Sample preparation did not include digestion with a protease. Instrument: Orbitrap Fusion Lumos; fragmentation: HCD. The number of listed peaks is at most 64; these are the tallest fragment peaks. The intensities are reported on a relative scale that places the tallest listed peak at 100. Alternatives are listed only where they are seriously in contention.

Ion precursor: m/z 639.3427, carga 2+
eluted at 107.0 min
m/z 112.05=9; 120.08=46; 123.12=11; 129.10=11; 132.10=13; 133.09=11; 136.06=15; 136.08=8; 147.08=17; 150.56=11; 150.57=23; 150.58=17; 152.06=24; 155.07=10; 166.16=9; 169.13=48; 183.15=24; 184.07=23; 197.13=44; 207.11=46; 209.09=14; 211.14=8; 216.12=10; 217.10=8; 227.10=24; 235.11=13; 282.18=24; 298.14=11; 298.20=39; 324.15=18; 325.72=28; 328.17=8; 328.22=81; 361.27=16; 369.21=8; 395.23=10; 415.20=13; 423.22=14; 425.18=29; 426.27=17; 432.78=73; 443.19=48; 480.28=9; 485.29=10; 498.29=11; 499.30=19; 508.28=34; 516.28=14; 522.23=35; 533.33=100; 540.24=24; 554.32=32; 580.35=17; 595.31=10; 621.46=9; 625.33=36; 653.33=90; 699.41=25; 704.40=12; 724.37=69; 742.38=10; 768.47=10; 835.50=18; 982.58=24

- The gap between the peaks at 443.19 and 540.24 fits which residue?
  Observed 97.05, residue mass 97.05, matched to proline (P).

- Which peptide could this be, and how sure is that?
  1. [Gln->pyro-Glu]-QPFSPLAPEPVL (99%)

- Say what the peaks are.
  y1 = 132.10 | y3 = 328.22 | y5 = 554.32 | y8 = 835.50 | b2 = 209.09 | b4 = 443.19 | b5 = 540.24 | b6 = 653.33 | b7 = 724.37 | b4-18 = 425.18 | b5-18 = 522.23 | a3 = 328.17 | a4 = 415.20 | a6 = 625.33 | PLA internal = 282.18 | APE internal = 298.14 | PEP internal = 324.15 | SPLA internal = 369.21 | PEPV internal = 423.22 | PLAPE internal = 508.28 | imm F = 120.08

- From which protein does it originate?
  Bombesin receptor-activated protein C6orf89 (C6orf89, Q6UWU4), residues 80 to 91.

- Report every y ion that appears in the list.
  y1, y3, y5 and y8.